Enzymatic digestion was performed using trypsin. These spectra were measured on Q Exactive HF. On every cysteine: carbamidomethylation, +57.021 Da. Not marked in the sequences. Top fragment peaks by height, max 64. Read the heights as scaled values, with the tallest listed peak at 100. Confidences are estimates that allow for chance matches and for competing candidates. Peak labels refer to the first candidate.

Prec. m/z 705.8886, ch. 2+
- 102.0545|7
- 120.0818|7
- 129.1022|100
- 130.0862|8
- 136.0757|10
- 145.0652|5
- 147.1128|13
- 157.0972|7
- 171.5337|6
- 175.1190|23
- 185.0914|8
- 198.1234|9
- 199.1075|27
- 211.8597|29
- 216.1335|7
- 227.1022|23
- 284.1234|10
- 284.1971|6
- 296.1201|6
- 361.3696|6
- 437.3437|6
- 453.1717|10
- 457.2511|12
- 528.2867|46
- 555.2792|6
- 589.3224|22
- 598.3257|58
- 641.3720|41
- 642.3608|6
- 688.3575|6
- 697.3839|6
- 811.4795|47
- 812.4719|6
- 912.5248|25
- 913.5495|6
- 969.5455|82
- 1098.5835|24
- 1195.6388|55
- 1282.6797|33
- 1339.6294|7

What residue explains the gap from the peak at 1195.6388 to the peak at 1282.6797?
With a residue mass of 87.0320, serine (S) matches the gap of 87.0409.

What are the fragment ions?
- y1, 175.1190
- y5, 457.2511
- y6, 528.2867
- y7, 641.3720
- y9, 811.4795
- y10, 912.5248
- y11, 969.5455
- y12, 1098.5835
- y13, 1195.6388
- y13++, 598.3257
- y14, 1282.6797
- b2, 216.1335
- y13-H2O++, 589.3224
- b2-H2O, 198.1234
- b2-NH3, 199.1075
- precursor-NH3++, 697.3839
- internal SP-CO, 157.0972
- internal SP, 185.0914
- internal PE, 227.1022
- internal PEG, 284.1234
- internal GII, 284.1971
- internal PEGTGI, 555.2792
- immonium E, 102.0545
- y9 M+1, 812.4719

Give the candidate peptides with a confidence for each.
KSPEGTGIIAGGPAR
Estimated confidence: high
Alternative assignments: n/a

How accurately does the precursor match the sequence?
The m/z calculates to 705.8886, so the error is 0.0 ppm.

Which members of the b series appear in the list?
b2.

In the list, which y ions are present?
y1, y5, y6, y7, y9, y10, y11, y12, y13 and y14.